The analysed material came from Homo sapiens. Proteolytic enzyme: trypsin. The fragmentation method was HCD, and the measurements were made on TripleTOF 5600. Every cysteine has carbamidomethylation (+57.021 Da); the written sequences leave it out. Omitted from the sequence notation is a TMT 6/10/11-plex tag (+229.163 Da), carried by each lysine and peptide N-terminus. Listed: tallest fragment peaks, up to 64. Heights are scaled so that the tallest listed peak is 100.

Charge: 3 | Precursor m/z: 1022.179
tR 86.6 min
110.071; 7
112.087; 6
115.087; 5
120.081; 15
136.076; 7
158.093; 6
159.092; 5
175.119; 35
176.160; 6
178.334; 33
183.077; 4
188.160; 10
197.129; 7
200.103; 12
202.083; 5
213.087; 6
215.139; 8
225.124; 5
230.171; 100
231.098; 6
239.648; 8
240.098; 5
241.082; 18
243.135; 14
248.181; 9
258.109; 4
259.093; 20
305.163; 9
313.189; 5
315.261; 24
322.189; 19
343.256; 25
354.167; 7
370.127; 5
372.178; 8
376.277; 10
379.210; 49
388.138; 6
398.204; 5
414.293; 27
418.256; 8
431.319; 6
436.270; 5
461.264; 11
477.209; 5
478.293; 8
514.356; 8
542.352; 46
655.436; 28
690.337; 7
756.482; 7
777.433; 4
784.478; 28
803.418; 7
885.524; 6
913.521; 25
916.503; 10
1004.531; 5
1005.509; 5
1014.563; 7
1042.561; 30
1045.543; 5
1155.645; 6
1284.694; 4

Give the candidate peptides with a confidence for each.
- IAQLEEELEEEQSNMELLNDRFR	99%

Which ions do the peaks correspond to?
ion	m/z
y1	175.119
y2	322.189
y3	478.293
y3(2+)	239.648
b1	343.256
b2	414.293
b3	542.352
b4	655.436
b5	784.478
b6	913.521
b7	1042.561
b8	1155.645
b9	1284.694
y1-17	158.093
y2-17	305.163
y3-17	461.264
y5-17	690.337
y6-17	803.418
y7-17	916.503
y8-17	1045.543
a1	315.261
a3	514.356
a5	756.482
a6	885.524
int(AQ)	200.103
int(SN)	202.083
int(LE-28)	215.139
int(LE-18)	225.124
int(EE-28)	231.098
int(EQ-18)	240.098
int(EE-18)	241.082
int(LE)	243.135
int(EQ)	258.109
int(EE)	259.093
int(AQL)	313.189
int(LEE-18)	354.167
int(EEE-18)	370.127
int(LEE)	372.178
int(EEE)	388.138
imm R-17	112.087
imm F	120.081
whole tag	230.171